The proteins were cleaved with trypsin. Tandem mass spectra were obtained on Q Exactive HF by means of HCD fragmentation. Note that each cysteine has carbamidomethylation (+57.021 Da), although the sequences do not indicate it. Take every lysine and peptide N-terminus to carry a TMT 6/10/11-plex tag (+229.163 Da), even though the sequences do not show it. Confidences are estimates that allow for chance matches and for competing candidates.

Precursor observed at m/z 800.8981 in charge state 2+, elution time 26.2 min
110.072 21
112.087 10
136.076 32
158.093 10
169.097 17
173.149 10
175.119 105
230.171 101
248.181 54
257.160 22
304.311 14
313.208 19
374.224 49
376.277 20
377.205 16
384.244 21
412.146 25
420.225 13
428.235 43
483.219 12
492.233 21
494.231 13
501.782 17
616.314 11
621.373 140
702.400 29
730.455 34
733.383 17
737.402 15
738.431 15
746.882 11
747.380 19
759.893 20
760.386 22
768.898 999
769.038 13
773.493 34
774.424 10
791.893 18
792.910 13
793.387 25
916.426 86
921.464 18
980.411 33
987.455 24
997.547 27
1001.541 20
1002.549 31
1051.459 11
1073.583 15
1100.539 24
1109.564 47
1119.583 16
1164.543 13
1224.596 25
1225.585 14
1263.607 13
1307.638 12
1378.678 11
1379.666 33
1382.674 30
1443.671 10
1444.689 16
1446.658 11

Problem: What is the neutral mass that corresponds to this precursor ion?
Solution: Taking the proton mass 1.00728 off the m/z and then multiplying by 2 gives 1599.782 Da.

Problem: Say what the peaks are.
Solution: immonium R-NH3 at 112.087, immonium Y at 136.076, y(1)-NH3 at 158.093, y(1) at 175.119, intact tag at 230.171, y(2)-NH3 at 257.160, b(1) at 377.205, y(3)-NH3 at 420.225, b(2)-CH4SO at 428.235, b(2) at 492.233, b(4)-CH4SO at 616.314, y(5) at 621.373, prec-CH4SO++ at 768.898, prec-H2O++ at 791.893, b(7)-CH4SO at 916.426, b(7) at 980.411, b(8)-CH4SO at 987.455, b(8) at 1051.459, b(9)-CH4SO at 1100.539, y(10) at 1109.564, b(9) at 1164.543, y(11) at 1224.596, b(10)-CH4SO at 1263.607

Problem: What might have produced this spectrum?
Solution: M(ox)DSTNADALYVR (0.99)

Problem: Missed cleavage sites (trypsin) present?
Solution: Zero.

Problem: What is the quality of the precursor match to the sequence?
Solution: Theoretical m/z = 800.8956, thus error = +3.2 ppm.